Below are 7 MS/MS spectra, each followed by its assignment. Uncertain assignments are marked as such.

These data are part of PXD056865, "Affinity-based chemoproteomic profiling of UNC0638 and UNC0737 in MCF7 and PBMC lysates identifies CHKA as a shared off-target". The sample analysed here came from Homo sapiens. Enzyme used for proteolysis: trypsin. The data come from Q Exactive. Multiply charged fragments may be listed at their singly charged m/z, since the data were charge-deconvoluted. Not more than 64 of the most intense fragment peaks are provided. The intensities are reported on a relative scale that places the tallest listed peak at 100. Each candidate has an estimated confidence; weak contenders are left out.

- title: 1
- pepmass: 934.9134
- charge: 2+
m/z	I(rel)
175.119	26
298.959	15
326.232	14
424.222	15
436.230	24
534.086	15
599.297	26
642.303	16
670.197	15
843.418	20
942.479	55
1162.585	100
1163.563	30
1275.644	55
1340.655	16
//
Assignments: 175.119 y1, 436.230 y3, 599.297 y4, 843.418 y6, 942.479 y7, 1162.585 y9, 1275.644 y10
Ranked matches:
1. DDM[+15.9949]ESLGYVLMYFNR, 0.99
Chemical formula: C82H121N19O27S2 | Explained intensity: 69% | Protein match: Casein kinase I isoform alpha (CSNK1A1, P48729) | Position in protein: 202-216 | Neutral mass: 1867.812 Da

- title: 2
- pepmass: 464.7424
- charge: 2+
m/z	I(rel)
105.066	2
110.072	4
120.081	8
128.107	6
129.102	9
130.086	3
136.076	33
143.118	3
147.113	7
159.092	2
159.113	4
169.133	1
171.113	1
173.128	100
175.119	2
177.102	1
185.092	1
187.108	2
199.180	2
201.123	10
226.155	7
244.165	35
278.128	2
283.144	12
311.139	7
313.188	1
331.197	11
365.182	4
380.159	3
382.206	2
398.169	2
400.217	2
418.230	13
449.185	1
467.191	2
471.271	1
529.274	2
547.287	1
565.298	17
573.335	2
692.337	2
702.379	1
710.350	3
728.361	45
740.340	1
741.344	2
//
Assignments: 120.081 imm(F), 129.102 y1-H2O, 130.086 y1-NH3, 136.076 imm(Y), 147.113 y1, 173.128 a2, 185.092 SP internal, 201.123 b2, 226.155 y2-H2O, 244.165 y2, 283.144 YF-CO internal, 311.139 YF internal, 313.188 y3-H2O, 331.197 y3, 380.159 YFS-H2O internal, 398.169 YFS internal, 400.217 y4-H2O, 418.230 y4, 547.287 y5-H2O, 565.298 y5, 710.350 y6-H2O, 728.361 y6
Ranked matches:
1. SIYFSSPK, 0.99
Chemical formula: C44H65N9O13 | Explained intensity: 86% | Protein match: DNA-3-methyladenine glycosylase (MPG, P29372) | Position in protein: 73-80 | Neutral mass: 927.470 Da

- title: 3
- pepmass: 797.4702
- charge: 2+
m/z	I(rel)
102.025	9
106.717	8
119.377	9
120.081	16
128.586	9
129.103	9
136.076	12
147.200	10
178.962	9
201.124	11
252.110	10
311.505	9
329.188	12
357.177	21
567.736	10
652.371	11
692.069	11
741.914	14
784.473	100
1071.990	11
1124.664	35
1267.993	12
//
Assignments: 357.177 b4, 784.473 y7, 1124.664 y10
Ranked matches:
1. AIDGLNLLPTLLQGR, 0.60
Neutral mass: 1592.926 Da

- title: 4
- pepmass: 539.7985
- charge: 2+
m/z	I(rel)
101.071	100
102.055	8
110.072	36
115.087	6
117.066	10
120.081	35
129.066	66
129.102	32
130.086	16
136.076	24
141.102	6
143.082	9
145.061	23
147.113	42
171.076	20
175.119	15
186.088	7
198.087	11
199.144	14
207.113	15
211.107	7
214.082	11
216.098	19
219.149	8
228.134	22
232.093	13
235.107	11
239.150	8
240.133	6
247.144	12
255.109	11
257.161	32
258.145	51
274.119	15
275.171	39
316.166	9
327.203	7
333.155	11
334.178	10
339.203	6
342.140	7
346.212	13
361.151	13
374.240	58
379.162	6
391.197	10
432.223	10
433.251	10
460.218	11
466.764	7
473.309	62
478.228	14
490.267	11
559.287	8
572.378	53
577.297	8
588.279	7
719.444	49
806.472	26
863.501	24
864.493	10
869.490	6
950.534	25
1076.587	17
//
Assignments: 101.071 a2, 117.066 SG-CO internal, 120.081 imm(F), 129.066 b2, 129.102 y1-H2O, 130.086 y1-NH3, 145.061 SG internal, 147.113 y1, 198.087 b3-H2O, 199.144 VV internal, 207.113 SF-CO internal, 214.082 SGS-H2O internal, 216.098 b3, 219.149 FV-CO internal, 228.134 VQ internal, 232.093 SGS internal, 235.107 SF internal, 247.144 FV internal, 255.109 b4-H2O, 257.161 y2-H2O, 258.145 y2-NH3, 275.171 y2, 316.166 SFV-H2O internal, 327.203 VVQ internal, 334.178 SFV internal, 342.140 b5-H2O, 346.212 FVV internal, 374.240 y3, 379.162 SGSF internal, 391.197 GSFV internal, 466.764 y9-H2O++, 473.309 y4, 572.378 y5, 588.279 b7-H2O, 719.444 y6, 806.472 y7, 863.501 y8, 950.534 y9
Ranked matches:
1. GASGSFVVVQK, 0.99
Chemical formula: C48H79N13O15 | Explained intensity: 76% | Protein match: Heterochromatin protein 1-binding protein 3 (HP1BP3, Q5SSJ5) | Position in protein: 223-233 | Neutral mass: 1077.582 Da

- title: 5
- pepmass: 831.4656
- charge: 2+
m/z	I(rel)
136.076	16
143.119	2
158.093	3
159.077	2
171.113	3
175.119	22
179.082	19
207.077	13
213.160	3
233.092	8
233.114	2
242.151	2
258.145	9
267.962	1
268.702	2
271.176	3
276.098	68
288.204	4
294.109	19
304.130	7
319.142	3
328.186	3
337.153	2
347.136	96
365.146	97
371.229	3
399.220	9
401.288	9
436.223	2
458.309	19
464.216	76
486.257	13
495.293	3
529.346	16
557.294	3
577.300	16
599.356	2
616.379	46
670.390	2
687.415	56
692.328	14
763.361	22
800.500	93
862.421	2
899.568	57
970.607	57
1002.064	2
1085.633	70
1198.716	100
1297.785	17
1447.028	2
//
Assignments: 143.119 a2, 158.093 y1-NH3, 171.113 b2, 175.119 y1, 258.145 b3, 271.176 y2-NH3, 288.204 y2, 401.288 y3
Ranked matches:
1. AVSKLRSSSSGNSLLR, 0.30
2. QFTSIDALRLLEQK, 0.20
3. QFTSDIALRLLEQK, 0.15
Neutral mass: 1660.917 Da

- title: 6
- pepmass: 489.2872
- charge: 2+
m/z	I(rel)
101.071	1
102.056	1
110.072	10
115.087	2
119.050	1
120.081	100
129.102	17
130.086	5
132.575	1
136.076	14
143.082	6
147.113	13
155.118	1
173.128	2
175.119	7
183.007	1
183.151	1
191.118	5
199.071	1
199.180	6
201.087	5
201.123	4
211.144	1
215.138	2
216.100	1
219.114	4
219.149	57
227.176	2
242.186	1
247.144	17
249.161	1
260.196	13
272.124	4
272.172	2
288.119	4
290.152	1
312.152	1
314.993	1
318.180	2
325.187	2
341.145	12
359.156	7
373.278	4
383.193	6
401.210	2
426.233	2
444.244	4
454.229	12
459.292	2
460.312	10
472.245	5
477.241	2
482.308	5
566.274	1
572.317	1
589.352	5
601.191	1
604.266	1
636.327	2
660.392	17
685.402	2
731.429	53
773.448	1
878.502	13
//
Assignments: 102.056 imm(E), 115.087 AA-CO internal, 120.081 imm(F), 129.102 y1-H2O, 130.086 y1-NH3, 143.082 AA internal, 147.113 y1, 173.128 SI-CO internal, 191.118 FA-CO internal, 199.180 II-CO internal, 201.087 AE internal, 201.123 SI internal, 219.114 FA internal, 219.149 a2, 227.176 II internal, 242.186 y2-H2O, 247.144 b2, 260.196 y2, 272.124 AAE internal, 288.119 AES internal, 318.180 b3, 359.156 AAES internal, 373.278 y3, 460.312 y4, 589.352 y5, 660.392 y6, 731.429 y7, 878.502 y8
Ranked matches:
1. VFAAESIIK, 0.99
Chemical formula: C46H76N10O13 | Explained intensity: 77% | Protein match: Chromobox protein homolog 6 (CBX6, O95503) | Position in protein: 10-18 | Neutral mass: 976.560 Da

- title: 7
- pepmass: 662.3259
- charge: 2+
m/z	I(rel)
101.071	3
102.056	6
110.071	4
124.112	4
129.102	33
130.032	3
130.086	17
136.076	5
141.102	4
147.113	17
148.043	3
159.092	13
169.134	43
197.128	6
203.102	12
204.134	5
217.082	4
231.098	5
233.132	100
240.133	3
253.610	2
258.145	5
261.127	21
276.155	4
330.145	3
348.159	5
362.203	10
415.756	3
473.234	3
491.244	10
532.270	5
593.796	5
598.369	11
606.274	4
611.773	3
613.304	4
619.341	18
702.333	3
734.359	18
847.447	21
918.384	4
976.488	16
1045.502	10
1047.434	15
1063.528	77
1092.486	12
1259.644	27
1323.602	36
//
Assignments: 102.056 imm(E), 129.102 y1-H2O, 130.086 y1-NH3, 147.113 y1, 197.128 b2-CH4SO, 204.134 y2, 217.082 SE internal, 233.132 a2, 240.133 KE-H2O internal, 258.145 KE internal, 261.127 b2, 330.145 b3-H2O, 348.159 b3, 362.203 y4, 473.234 y5-H2O, 491.244 y5, 532.270 y10++, 619.341 y6, 734.359 y7, 847.447 y8, 976.488 y9, 1063.528 y10
Ranked matches:
1. M[+15.9949]ISEIDKEGTGK, 0.99
Chemical formula: C54H94N14O22S | Explained intensity: 62% | Protein match: Centrin-2 (CETN2, P41208) | Position in protein: 72-83 | Neutral mass: 1322.637 Da